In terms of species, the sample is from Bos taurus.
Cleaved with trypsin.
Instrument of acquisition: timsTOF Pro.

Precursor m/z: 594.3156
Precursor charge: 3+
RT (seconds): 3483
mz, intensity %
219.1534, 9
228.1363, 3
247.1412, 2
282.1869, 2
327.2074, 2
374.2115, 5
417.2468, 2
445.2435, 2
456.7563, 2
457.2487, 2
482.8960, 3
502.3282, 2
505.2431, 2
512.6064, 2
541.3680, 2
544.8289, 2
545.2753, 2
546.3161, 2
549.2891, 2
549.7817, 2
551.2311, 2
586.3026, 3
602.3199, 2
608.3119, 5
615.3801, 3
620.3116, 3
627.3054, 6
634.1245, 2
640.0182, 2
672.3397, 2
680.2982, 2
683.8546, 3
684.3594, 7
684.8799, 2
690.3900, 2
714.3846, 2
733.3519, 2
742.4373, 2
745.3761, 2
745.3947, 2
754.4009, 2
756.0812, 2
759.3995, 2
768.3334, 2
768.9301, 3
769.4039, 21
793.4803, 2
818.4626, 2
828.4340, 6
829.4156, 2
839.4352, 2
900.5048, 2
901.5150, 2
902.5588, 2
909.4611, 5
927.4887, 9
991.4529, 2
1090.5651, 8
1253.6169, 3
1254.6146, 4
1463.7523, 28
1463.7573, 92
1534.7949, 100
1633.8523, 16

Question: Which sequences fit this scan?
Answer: FVAPLYYVNKEYFK (0.99)

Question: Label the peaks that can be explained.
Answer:
m/z 219.1534: a_2
m/z 247.1412: b_2
m/z 445.2435: int(APLY)
m/z 457.2487: y_3
m/z 627.3054: y_9²⁺
m/z 683.8546: y_10²⁺
m/z 714.3846: y_5
m/z 759.3995: y_12-NH3²⁺
m/z 828.4340: y_6
m/z 927.4887: y_7
m/z 1090.5651: y_8
m/z 1253.6169: y_9
m/z 1254.6146: y_9+i
m/z 1463.7573: y_11
m/z 1534.7949: y_12
m/z 1633.8523: y_13